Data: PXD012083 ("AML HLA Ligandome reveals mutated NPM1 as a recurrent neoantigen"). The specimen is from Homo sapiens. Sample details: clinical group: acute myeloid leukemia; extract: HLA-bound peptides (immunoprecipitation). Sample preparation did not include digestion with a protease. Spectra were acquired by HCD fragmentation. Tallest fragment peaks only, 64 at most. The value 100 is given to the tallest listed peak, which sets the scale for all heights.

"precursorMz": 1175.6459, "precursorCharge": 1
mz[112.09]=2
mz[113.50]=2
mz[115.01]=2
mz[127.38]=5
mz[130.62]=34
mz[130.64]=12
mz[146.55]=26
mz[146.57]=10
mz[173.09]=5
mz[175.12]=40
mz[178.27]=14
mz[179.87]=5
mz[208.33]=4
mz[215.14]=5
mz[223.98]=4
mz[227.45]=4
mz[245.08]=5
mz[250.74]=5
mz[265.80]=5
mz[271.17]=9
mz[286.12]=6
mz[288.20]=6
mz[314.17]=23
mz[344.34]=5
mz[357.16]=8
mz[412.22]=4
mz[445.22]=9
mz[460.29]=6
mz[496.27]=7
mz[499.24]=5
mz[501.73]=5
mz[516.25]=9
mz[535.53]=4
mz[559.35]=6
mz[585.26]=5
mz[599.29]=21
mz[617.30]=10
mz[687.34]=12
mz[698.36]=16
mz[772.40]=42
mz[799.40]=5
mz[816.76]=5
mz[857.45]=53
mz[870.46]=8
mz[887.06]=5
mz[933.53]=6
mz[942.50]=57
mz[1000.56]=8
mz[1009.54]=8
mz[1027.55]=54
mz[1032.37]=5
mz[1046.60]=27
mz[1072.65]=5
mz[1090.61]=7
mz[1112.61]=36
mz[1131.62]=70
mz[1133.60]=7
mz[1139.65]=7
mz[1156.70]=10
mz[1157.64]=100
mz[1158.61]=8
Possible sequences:
1. EIAMATVTALR (prob. 0.99)
Mods: none
Molecular formula: C50H90N14O16S
Theoretical neutral mass: 1174.6380 Da
Error: +0.5 ppm
Explained intensity: 33%
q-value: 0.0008
Order taken from the database: T8-A9
Explained peaks:
mz[112.09]=2 [imm(R-17)]
mz[113.50]=2 [?]
mz[115.01]=2 [?]
mz[127.38]=5 [?]
mz[130.62]=34 [?]
mz[130.64]=12 [?]
mz[146.55]=26 [?]
mz[146.57]=10 [?]
mz[173.09]=5 [?]
mz[175.12]=40 [y1]
mz[178.27]=14 [?]
mz[179.87]=5 [?]
mz[208.33]=4 [?]
mz[215.14]=5 [a2]
mz[223.98]=4 [?]
mz[227.45]=4 [?]
mz[245.08]=5 [?]
mz[250.74]=5 [?]
mz[265.80]=5 [?]
mz[271.17]=9 [?]
mz[286.12]=6 [?]
mz[288.20]=6 [y2]
mz[314.17]=23 [b3]
mz[344.34]=5 [?]
mz[357.16]=8 [?]
mz[412.22]=4 [?]
mz[445.22]=9 [b4]
mz[460.29]=6 [y4]
mz[496.27]=7 [?]
mz[499.24]=5 [?]
mz[501.73]=5 [?]
mz[516.25]=9 [b5]
mz[535.53]=4 [?]
mz[559.35]=6 [y5]
mz[585.26]=5 [?]
mz[599.29]=21 [b6-18]
mz[617.30]=10 [b6]
mz[687.34]=12 [?]
mz[698.36]=16 [b7-18]
mz[772.40]=42 [?]
mz[799.40]=5 [b8-18]
mz[816.76]=5 [?]
mz[857.45]=53 [?]
mz[870.46]=8 [?]
mz[887.06]=5 [?]
mz[933.53]=6 [y9]
mz[942.50]=57 [?]
mz[1000.56]=8 [?]
mz[1009.54]=8 [?]
mz[1027.55]=54 [?]
mz[1032.37]=5 [?]
mz[1046.60]=27 [y10]
mz[1072.65]=5 [?]
mz[1090.61]=7 [?]
mz[1112.61]=36 [?]
mz[1131.62]=70 [?]
mz[1133.60]=7 [?]
mz[1139.65]=7 [?]
mz[1156.70]=10 [?]
mz[1157.64]=100 [prec-18]
mz[1158.61]=8 [prec-17]